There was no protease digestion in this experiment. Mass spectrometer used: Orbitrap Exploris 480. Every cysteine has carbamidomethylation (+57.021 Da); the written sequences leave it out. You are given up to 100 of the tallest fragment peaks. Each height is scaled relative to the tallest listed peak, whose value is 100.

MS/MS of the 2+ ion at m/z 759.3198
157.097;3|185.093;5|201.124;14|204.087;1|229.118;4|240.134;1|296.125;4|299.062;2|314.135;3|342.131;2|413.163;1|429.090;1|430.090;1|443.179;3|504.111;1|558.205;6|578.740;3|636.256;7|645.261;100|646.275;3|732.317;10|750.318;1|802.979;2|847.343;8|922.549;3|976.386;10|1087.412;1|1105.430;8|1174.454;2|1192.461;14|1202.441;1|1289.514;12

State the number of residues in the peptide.
13 residues in total.

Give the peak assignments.
732.32 → y6
847.34 → y7 +D
976.39 → y8 +E
1105.43 → y9 +E
1192.46 → y10 +S
1289.51 → y11 +P
645.26 → y11^2
229.12 → b2 +DL
1087.41 → y9-H2O
1174.45 → y10-H2O
636.26 → y11-H2O^2
201.12 → a2
750.32 → precursor-H2O^2
157.10 → int(PS-CO)
185.09 → int(PS)
296.13 → int(PSE-H2O)
314.14 → int(PSE)
443.18 → int(PSEE)
558.21 → int(PSEED)

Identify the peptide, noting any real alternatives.
1) DLPSEEDSPREED 0.99

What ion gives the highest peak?
What appears at m/z 645.261 is y11^2, namely the last 11 residues (PSEEDSPREED), charge 2+.

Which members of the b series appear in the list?
b2.

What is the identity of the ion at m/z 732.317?
At m/z 732.317: y6, corresponding to the last 6 residues (SPREED), charge 1+.

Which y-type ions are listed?
y6, y7, y8, y9, y10 and y11.